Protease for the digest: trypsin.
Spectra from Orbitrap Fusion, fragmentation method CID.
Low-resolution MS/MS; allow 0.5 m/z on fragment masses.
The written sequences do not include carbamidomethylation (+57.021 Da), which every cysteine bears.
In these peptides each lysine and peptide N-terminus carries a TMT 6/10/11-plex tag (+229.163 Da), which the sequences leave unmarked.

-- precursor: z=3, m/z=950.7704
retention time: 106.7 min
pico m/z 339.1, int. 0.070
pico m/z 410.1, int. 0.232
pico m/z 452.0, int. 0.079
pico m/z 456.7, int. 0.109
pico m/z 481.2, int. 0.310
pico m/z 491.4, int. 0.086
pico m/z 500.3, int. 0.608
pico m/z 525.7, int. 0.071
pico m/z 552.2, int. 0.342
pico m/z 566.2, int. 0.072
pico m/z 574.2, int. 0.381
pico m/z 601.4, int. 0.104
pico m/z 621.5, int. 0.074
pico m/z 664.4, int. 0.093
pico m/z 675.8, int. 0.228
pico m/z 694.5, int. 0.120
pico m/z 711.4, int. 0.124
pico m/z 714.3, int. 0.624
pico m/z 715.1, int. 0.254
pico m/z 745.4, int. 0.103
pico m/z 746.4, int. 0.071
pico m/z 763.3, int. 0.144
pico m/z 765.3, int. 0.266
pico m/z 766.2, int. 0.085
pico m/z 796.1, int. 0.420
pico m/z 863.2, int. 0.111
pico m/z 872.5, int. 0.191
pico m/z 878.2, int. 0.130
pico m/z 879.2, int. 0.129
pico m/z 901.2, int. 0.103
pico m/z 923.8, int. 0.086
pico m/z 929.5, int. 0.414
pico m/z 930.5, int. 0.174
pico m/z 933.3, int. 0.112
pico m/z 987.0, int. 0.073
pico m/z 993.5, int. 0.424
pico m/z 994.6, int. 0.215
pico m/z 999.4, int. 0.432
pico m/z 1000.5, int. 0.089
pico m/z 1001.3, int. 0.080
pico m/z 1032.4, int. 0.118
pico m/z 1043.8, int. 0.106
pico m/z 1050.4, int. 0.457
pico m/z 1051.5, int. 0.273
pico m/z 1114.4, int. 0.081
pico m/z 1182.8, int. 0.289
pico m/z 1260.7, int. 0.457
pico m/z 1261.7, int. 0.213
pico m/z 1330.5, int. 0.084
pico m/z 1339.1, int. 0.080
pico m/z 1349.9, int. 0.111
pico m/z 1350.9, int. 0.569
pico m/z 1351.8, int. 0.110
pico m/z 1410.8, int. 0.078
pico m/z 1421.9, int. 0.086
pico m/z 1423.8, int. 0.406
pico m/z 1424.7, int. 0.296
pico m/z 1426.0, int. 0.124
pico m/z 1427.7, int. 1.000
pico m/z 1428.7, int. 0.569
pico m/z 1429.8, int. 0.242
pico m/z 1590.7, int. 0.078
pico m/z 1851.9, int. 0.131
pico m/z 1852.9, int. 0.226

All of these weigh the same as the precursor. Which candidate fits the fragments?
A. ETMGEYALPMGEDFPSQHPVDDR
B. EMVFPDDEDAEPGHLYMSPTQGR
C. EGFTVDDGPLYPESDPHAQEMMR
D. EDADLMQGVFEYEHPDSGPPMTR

It is C, EGFTVDDGPLYPESDPHAQEMMR.

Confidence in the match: 99%
Peak assignments: y(4) (566.2), y(5) (694.5), y(6) (765.3), y(7)^2 (452.0), y(8) (999.4), y(8)^2 (500.3), y(9) (1114.4), y(11) (1330.5), y(12) (1427.7), y(12)^2 (714.3), y(13) (1590.7), y(13)^2 (796.1), y(15)^2 (901.2), y(16)^2 (929.5), y(17)^2 (987.0), b(4) (664.4), b(5) (763.3), b(7) (993.5), b(8) (1050.4), b(8)^2 (525.7), b(10) (1260.7), b(11) (1423.8), b(15) (1851.9), b(17)^2 (1043.8), b(5)-H2O (745.4), b(8)-H2O (1032.4), y(10)^2 or y(15)^3 (601.4), y(6)+i (766.2), b(7)+i (994.6), y(8)+i (1000.5), b(8)+i (1051.5), b(10)+i (1261.7), b(11)+i (1424.7), y(12)+i (1428.7)